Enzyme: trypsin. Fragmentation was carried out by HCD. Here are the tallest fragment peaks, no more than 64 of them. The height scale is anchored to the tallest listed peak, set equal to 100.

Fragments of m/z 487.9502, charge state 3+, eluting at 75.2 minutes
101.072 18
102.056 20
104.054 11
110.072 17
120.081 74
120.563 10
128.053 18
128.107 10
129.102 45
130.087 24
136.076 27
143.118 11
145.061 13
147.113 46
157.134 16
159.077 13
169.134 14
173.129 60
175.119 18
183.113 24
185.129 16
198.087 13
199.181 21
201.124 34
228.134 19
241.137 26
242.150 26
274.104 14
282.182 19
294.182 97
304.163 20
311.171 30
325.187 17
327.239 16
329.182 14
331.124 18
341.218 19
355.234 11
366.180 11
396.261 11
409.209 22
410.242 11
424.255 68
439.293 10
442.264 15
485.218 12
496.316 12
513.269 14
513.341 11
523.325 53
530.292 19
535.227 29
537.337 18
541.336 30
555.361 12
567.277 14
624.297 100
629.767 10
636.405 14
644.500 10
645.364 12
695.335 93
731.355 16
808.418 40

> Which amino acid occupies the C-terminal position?
Lysine [K].

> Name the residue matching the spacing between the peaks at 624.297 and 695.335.
The gap amounts to 71.038; the matching residue is alanine (A) at residue mass 71.037.

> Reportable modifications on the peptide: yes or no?
No, none.

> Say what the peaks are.
120.08 (imm. F); 129.10 (y(1)-H2O); 130.09 (y(1)-NH3); 145.06 (int. GS); 147.11 (y(1)); 157.13 (int. LA-CO); 159.08 (int. SA); 173.13 (a(2)); 183.11 (b(2)-H2O); 185.13 (int. LA); 201.12 (b(2)); 228.13 (int. VAG); 242.15 (int. AGL); 274.10 (int. SAD); 282.18 (b(3)-H2O); 294.18 (y(2)); 329.18 (int. TVAG); 331.12 (int. GSAD); 341.22 (int. VAGL); 355.23 (int. AGLI); 409.21 (y(3)); 410.24 (b(5)-H2O); 513.34 (a(6)); 523.33 (b(6)-H2O); 541.34 (b(6)); 567.28 (y(5)); 624.30 (y(6)); 636.41 (b(7)-H2O); 695.34 (y(7)); 808.42 (y(8))

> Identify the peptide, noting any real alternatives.
* VTVAGLILAGSADFK - 99%